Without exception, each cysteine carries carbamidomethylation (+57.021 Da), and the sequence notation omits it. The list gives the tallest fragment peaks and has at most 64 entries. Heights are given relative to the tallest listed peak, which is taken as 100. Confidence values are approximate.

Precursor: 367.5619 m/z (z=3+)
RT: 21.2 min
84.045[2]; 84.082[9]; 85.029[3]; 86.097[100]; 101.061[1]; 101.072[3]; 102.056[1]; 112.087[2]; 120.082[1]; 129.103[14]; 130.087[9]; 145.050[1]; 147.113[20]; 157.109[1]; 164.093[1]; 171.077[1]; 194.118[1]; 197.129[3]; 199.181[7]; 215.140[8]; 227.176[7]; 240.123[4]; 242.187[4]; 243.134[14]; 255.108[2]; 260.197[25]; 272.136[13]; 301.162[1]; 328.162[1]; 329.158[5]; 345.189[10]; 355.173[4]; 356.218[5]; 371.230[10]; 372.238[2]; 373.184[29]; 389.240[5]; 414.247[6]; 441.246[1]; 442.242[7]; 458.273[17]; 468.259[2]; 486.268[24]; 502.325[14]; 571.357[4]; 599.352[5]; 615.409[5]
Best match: KKQVEVEIK
Est. probability: 95%
Mods: none | Formula: C49H89N13O15 | Monoisotopic mass: 1099.6601 Da | Share of listed intensity explained: 54% | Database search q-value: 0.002 | Protein: Uncharacterized protein (NITMOv2_3568, A0A0K2GG83) | Taxon: Nitrospira moscoviensis | Order not shown by the fragments: Q3-V6
Interpreted peaks:
86.097	immonium L/I
260.197	y2
147.113	y1
129.103	b2^2
243.134	internal EI
371.230	y3-H2O
130.087	y1-NH3
84.082	immonium K-NH3
215.140	internal EI-CO
389.240	y3
242.187	y2-H2O
101.072	immonium Q
84.045	immonium E-H2O
102.056	immonium E

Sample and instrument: The sample comes from Nitrospira moscoviensis. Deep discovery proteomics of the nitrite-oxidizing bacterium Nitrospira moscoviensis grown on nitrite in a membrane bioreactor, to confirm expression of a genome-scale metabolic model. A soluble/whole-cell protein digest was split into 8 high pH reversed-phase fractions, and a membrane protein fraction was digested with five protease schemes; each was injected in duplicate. Conditions of this sample: strain: M-1; genome: NZ_CP011801.1; material: cells; medium: NOB mineral salts medium with nitrite; setting: membrane bioreactor, steady state; extract: membrane protein fraction (DDM solubilised). The protein sample was treated with trypsin for digestion. Instrument used: Q Exactive.